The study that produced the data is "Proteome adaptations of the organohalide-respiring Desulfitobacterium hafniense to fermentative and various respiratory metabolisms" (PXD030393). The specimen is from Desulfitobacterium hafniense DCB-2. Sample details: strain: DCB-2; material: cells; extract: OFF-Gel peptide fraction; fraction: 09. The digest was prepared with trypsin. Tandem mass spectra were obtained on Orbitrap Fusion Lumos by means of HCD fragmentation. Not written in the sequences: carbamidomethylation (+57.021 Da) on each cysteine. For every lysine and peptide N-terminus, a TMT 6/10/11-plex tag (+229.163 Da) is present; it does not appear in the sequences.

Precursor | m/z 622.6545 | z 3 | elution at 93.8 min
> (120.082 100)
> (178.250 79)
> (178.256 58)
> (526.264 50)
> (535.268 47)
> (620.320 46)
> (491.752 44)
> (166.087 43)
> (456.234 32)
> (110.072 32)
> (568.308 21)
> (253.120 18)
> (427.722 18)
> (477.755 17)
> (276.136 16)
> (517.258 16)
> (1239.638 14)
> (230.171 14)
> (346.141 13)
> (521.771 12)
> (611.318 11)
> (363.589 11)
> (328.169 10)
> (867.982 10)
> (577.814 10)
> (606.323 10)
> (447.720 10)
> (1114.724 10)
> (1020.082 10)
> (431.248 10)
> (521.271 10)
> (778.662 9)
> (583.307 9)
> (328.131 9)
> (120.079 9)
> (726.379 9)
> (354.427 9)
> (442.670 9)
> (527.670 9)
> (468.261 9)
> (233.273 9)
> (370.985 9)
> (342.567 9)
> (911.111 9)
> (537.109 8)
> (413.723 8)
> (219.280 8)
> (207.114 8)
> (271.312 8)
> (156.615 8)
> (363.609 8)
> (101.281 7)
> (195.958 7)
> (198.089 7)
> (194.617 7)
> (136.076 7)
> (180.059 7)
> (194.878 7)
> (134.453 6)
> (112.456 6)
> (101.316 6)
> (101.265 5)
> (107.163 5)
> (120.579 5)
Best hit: NSHTGQGASLGVFQSF
Match confidence: 99%
Lower-ranked matches: none
Elemental formula: C79[13C]4H125N22[15N]O26; Calculated monoisotopic mass: 1864.9271 Da; Explained intensity: 51%; Bond coverage: 10 of 15; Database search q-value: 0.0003; From protein: Major facilitator superfamily MFS_1 (Dhaf_3226, B8G1J2); Location: 323-338; Taxon: Desulfitobacterium hafniense; Cleavage: one end was not made by the enzyme; Order not fixed by the main ion series: N1-S2, T4-G5, L10-G11, V12-Q14
Ions assigned: 110.072 = imm(H); 120.082 = imm(F); 166.087 = y1; 230.171 = cleaved tag; 253.120 = y2; 276.136 = int FQ; 427.722 = b6++; 431.248 = b2; 447.720 = b7-NH3++; 456.234 = b7++; 491.752 = b8++; 526.264 = b9-H2O++; 535.268 = b9++; 568.308 = b3; 611.318 = b11-H2O++; 620.320 = b11++; 726.379 = b5; 1239.638 = b11